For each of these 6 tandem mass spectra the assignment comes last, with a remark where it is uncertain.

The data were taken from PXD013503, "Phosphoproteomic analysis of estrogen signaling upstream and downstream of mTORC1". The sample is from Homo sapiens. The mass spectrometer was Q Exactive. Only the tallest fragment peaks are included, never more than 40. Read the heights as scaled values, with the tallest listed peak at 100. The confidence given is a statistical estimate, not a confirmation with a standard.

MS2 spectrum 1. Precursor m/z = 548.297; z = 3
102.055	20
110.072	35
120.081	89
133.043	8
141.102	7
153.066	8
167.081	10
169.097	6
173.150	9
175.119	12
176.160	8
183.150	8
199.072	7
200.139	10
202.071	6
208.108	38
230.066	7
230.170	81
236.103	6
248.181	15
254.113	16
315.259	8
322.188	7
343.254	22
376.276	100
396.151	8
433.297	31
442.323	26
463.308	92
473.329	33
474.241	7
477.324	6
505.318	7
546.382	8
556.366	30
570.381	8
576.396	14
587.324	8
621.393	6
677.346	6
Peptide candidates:
* (tmt)-LVNTS(ph)ENLSK(tmt) (moderate, 65%)
* (tmt)-LVNT(ph)SENLSK(tmt) (very low, 35%)
Peak labels (first sequence): [(376.276, "y1"), (463.308, "y2"), (576.396, "y3"), (343.254, "b1"), (442.323, "b2"), (556.366, "b3"), (315.259, "a1"), (102.055, "immonium E"), (230.170, "cleaved tag")]

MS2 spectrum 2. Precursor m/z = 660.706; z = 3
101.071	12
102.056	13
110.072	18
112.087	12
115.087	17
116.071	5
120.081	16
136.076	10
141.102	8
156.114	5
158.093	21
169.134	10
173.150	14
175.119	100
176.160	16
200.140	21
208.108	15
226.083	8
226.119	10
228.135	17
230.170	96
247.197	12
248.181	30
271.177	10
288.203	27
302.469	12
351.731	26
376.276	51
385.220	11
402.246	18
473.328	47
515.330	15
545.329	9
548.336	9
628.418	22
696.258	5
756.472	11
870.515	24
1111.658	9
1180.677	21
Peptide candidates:
* (tmt)-K(tmt)DS(ph)LQNQLINIR (very high, 99%)
Theoretical neutral mass: 1979.0971 Da
Intensity explained: 54%
Backbone bonds with an ion: 9 of 11
Order not fixed by the main ion series: K1-D2, L4-Q5
Peak labels: [(175.119, "y1"), (288.203, "y2"), (402.246, "y3"), (515.330, "y4"), (628.418, "y5"), (756.472, "y6"), (870.515, "y7"), (1111.658, "y9"), (351.731, "b2++"), (158.093, "y1-NH3"), (271.177, "y2-NH3"), (385.220, "y3-NH3"), (1180.677, "y10-H3PO4"), (101.071, "immonium Q"), (112.087, "immonium R-NH3"), (230.170, "cleaved tag")]

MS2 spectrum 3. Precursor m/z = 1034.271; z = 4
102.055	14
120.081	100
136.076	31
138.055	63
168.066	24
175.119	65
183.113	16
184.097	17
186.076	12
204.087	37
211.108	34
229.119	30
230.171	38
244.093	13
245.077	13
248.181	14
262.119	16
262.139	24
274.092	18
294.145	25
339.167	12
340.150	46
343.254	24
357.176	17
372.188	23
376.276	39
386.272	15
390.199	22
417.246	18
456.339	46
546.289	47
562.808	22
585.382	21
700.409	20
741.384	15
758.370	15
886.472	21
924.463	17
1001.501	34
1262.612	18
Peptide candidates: unknown

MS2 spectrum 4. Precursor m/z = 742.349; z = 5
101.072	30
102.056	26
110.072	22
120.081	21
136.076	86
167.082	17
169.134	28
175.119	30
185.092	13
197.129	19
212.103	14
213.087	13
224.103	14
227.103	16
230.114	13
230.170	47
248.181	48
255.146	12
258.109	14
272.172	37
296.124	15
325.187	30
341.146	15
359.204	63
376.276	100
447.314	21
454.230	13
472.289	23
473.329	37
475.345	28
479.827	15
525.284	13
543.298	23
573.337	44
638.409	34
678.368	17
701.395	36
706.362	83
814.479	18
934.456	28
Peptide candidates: not identified

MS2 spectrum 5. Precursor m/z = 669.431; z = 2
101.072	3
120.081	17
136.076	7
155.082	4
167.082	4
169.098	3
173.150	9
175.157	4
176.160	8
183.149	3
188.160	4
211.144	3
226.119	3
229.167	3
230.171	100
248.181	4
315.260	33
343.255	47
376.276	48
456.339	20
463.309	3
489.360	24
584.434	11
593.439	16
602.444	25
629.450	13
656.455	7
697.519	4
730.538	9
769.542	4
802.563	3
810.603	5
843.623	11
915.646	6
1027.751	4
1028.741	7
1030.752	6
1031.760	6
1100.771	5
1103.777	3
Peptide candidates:
* (tmt)-ILIT(ph)VLK(tmt) (low, 45%)
* (tmt)-LLTYELK(tmt) (very low, 20%)
* (tmt)-ILLLS(ph)LK(tmt) (very low, 5%)
* (tmt)-LLILS(ph)LK(tmt) (very low, 5%)
* something unlisted (very low, 25%)
Peak labels (first sequence): [(376.276, "y1"), (489.360, "y2"), (343.255, "b1"), (456.339, "b2"), (315.260, "a1"), (230.171, "cleaved tag")]

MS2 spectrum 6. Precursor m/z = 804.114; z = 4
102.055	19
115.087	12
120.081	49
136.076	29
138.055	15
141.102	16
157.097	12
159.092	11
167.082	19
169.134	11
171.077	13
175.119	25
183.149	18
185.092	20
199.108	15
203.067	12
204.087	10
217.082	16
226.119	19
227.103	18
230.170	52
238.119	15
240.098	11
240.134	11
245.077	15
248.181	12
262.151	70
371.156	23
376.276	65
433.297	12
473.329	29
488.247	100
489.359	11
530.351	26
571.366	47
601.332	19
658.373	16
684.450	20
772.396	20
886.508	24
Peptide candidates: unassigned